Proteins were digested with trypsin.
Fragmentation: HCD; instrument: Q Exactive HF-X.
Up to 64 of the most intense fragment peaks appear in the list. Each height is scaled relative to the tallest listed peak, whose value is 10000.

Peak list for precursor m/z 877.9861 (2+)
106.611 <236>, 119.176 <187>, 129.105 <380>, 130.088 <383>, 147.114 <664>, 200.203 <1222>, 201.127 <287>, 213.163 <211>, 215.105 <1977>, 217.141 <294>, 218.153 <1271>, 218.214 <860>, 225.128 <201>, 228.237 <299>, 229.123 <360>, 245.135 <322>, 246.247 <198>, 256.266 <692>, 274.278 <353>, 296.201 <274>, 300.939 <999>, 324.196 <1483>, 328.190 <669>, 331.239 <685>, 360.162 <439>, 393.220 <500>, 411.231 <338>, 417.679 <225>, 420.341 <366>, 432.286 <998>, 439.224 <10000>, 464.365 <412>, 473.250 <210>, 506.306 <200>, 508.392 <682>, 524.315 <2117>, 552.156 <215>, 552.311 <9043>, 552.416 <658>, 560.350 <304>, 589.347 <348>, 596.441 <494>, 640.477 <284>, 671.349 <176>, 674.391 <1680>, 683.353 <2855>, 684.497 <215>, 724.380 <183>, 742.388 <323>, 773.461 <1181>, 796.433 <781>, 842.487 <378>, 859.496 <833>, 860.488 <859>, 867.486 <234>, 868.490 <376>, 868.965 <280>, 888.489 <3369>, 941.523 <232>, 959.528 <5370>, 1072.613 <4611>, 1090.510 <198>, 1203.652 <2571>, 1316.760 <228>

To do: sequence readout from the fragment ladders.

With a charge of 2+, the precursor at m/z 877.9861 amounts to 1753.958 Da as a neutral molecule.

y-ion series, C-terminus onward, starting at 19.018 (water plus a proton):
y1 147.114: +128.096 = K
y2 218.153: +71.039 = A
y3 331.239: +113.086 = L/I
y4 432.286: +101.047 = T
y5 560.350: +128.064 = Q
y6 674.391: +114.041 = N
y7 773.461: +99.070 = V
y8 888.489: +115.028 = D
y9 959.528: +71.039 = A
y10 1072.613: +113.085 = L/I
y11 1203.652: +131.039 = M
Delta mass, final y ion to intact peptide (MH+): 551.31 = a stretch of undetermined residues

b series from the N-terminal end, starting value H+ (1.007):
b? 225.128: +224.121 = a stretch of undetermined residues
b? 324.196: +99.068 = V
b? 439.224: +115.028 = D
b? 552.311: +113.087 = L/I
b? 683.353: +131.042 = M
b? 796.433: +113.080 = L/I

Partial sequence: <gap 224.121>VDLMLADVNQTLAK. L stands for leucine or isoleucine, which have the same mass.

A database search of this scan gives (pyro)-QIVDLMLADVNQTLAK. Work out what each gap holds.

224.121 Da is (pyro)-QI, whose residues add up to 224.116.
Its calculated mass is 1753.928 Da, and the precursor gives 1753.958.

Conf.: high
Identified fragments: b4 (439.224); b5 (552.311); y9 (959.528); y10 (1072.613); y8 (888.489); b6 (683.353); y11 (1203.652); a5 (524.315); int. VD (215.105); y6 (674.391); b3 (324.196); y2 (218.153); y7 (773.461); y4 (432.286); b7 (796.433); y3 (331.239); int. IVD (328.190); y1 (147.114); int. DLM (360.162); y1-17 (130.088); y1-18 (129.105); int. DL (229.123); a4 (411.231); int. LM (245.135); y5 (560.350); int. LM-28 (217.141); y2-17 (201.127); a3 (296.201); y9-18 (941.523); int. IV (213.163); int. DLML (473.250); b2 (225.128)